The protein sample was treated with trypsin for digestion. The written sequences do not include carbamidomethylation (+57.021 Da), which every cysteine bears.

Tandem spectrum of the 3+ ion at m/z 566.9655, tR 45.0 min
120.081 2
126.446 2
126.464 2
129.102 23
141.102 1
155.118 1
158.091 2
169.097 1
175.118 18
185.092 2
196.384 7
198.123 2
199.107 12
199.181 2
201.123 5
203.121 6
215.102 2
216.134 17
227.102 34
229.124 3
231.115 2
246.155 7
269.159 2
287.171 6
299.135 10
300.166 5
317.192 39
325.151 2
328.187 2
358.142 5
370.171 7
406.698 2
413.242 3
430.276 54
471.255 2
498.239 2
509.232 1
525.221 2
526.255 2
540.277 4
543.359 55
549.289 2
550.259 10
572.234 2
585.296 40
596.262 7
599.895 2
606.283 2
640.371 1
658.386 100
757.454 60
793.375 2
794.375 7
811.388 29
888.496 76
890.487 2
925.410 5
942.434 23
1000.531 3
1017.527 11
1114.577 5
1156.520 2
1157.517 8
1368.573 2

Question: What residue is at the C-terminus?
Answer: R, arginine.

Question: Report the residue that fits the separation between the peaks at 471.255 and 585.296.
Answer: Peak-to-peak difference 114.041; matches asparagine (N), residue mass 114.043.

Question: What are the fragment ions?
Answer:
658.39: y6+
888.50: y8+
757.45: y7+
543.36: y5+
430.28: y4+
585.30: b6+
317.19: y3+
227.10: internal PE
811.39: b8+
942.43: b9+
175.12: y1+
216.13: b2+
199.11: b2-NH3+
1017.53: y9+
299.14: internal PSN
246.16: y2+
370.17: internal APSN
287.17: b3+
203.12: internal MV-CO
300.17: y3-NH3+
925.41: b9-NH3+
358.14: internal PEM
328.19: internal VDL
1156.52: b11+
269.16: b3-H2O+
198.12: b2-H2O+
158.09: y1-NH3+
572.23: internal PEMVD
215.10: internal VD
793.38: b8-H2O+
471.26: b5+
549.29: y10-NH3++
231.12: internal MV
185.09: internal PS
640.37: y6-H2O+
169.10: internal AP
141.10: internal AP-CO

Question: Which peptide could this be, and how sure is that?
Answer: SKAPSNPEMVDLIAAR
Conf.: high
Other contenders: nothing close

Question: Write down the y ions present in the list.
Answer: y1, y2, y3, y4, y5, y6, y7, y8 and y9.

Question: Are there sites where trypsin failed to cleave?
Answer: 1 missed, following K2.